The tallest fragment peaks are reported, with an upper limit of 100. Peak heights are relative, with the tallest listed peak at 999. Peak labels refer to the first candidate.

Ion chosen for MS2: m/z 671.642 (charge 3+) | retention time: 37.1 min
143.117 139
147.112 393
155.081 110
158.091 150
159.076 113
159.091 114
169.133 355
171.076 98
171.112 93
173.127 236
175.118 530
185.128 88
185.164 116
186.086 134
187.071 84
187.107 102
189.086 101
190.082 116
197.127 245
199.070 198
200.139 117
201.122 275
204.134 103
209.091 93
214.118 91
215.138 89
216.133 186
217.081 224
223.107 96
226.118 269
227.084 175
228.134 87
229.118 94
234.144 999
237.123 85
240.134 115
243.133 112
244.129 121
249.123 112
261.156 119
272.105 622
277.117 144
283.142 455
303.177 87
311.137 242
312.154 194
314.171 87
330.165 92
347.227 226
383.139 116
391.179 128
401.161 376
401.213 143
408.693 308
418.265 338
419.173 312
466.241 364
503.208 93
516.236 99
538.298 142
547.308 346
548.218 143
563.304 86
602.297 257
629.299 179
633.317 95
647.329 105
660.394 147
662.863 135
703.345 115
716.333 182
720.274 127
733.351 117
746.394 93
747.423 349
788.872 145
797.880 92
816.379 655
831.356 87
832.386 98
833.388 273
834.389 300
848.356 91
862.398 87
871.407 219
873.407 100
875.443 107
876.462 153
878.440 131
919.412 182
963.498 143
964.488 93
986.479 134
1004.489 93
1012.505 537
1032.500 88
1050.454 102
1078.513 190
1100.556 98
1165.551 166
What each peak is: 147.112 (y1 +K), 234.144 (y2 +S), 347.227 (y3 +I), 418.265 (y4 +A), 547.308 (y5 +E), 660.394 (y6 +L), 747.423 (y7 +S), 876.462 (y8 +E), 963.498 (y9 +S), 1078.513 (y10 +D), 1165.551 (y11 +S), 647.329 (y12++ +K), 733.351 (y14++ +GD), 797.880 (y15++ +E), 871.407 (y16++ +F), 272.105 (b2 +C(+39.99)K), 419.173 (b3 +F), 548.218 (b4 +E), 848.356 (b7 +GDK), 216.133 (y2-H2O), 201.122 (y4-NH3++), 788.872 (y15-H2O++), 862.398 (y16-H2O++), 401.161 (b3-H2O), 391.179 (a3), 312.154 (int. ESL-H2O), 314.171 (int. LEA), 330.165 (int. ESL)
Best hit: C(+39.99)KFEGDKSDSESLEAISK - 75%

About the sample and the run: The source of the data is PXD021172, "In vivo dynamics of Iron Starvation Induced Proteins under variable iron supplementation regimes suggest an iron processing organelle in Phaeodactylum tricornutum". Sample: Phaeodactylum tricornutum. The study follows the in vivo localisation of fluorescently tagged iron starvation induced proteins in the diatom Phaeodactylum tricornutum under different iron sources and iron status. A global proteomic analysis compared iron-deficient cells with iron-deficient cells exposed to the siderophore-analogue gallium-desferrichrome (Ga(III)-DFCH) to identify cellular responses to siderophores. The sample: material: cells. Digestion of the proteins employed trypsin. The instrument in this experiment was Q Exactive Plus.